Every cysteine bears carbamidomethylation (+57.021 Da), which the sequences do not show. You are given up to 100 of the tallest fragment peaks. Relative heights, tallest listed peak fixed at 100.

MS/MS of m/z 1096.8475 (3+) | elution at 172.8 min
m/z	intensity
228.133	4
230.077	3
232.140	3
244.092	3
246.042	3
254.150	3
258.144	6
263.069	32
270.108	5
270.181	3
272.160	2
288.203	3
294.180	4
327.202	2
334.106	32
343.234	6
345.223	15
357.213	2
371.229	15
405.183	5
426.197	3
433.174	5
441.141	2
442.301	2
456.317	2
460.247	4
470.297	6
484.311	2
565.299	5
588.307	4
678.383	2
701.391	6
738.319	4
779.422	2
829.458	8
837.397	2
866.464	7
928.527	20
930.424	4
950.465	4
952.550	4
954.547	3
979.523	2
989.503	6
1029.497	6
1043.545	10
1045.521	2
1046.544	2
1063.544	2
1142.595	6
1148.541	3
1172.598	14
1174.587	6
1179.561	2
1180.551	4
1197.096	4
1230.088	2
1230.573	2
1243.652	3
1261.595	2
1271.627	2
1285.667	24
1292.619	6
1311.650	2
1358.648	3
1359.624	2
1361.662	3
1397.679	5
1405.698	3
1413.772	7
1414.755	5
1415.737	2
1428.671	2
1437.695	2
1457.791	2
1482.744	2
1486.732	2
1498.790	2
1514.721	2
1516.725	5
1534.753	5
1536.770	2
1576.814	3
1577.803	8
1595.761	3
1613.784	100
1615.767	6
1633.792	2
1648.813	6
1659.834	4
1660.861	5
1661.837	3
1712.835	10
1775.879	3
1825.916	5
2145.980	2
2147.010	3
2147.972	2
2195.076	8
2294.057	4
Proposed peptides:
- DM[Oxidation]AVATGGIVFGDEADM[Oxidation]YKLEDVQLQDLGR (confidence 99%)
Modified residues: oxidation on M2 and oxidation on M17 | Calculated mass: 3287.5326 Da | Source protein: Heat shock protein HSP60, putative (A0A3Q0KC41) | Residues: 313-342
Peak labels:
internal GGI: 228.133
y2: 232.140
internal VAT-H2O: 254.150
b2: 263.069
b3-CH4SO: 270.108
internal GIV: 270.181
internal VAT: 272.160
internal GGIV: 327.202
b3: 334.106
y3: 345.223
internal KLE: 371.229
b4: 433.174
y4: 460.247
y5: 588.307
y6: 701.391
y7: 829.458
y8: 928.527
y9: 1043.545
y10: 1172.598
y20²⁺: 1179.561
b23²⁺: 1230.573
y11: 1285.667
y12: 1413.772
y26²⁺: 1428.671
y13: 1576.814
y19-CH4SO: 2147.010

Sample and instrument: Sample source (organism): Schistosoma mansoni. Experimental condition: material: male head; time: adult, 45 days after mouse infection; sex: male. Proteolysis was carried out with trypsin.